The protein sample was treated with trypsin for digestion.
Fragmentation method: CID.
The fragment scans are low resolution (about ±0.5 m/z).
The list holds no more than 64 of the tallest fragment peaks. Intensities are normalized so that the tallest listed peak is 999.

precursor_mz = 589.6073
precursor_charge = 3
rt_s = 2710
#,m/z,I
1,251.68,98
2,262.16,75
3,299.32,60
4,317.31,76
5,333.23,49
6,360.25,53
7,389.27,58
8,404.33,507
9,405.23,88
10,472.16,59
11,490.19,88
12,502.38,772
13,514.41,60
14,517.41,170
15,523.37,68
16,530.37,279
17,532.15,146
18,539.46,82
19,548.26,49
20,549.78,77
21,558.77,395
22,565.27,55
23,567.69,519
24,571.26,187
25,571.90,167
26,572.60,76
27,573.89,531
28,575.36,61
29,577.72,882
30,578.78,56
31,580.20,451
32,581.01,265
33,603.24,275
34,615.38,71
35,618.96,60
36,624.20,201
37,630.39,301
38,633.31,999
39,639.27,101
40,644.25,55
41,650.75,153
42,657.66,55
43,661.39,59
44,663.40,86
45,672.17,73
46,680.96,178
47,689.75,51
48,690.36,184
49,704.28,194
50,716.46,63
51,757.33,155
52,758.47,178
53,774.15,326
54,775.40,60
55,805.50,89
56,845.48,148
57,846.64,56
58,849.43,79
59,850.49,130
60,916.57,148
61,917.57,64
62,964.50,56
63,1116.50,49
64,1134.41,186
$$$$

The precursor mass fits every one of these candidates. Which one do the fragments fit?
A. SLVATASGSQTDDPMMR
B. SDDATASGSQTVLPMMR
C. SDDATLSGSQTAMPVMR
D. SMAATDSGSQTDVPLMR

C, namely SDDATLSGSQTAMPVMR.

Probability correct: 99%
Identified fragments: {"y5": 633.31, "y4": 502.38, "y11-H2O(2+)": 573.89, "b12(2+)": 567.69, "b12-H2O(2+)": 558.77, "y12-H2O(2+)": 630.39, "y10-H2O(2+)": 530.37, "b6": 603.24, "b13-H2O(2+)": 624.20, "y6": 704.28, "b12": 1134.41, "b7": 690.36, "y13-H2O(2+)": 680.96, "b11(2+)": 532.15, "y12(2+)": 639.27, "y4(2+)": 251.68, "y7": 805.50, "b5": 490.19, "y10(2+)": 539.46, "y5(2+)": 317.31, "b7-H2O": 672.17, "y5-H2O": 615.38, "b11-H2O(2+)": 523.37, "b5-H2O": 472.16, "b4": 389.27, "y13(2+)": 689.75, "b12-H2O": 1116.50}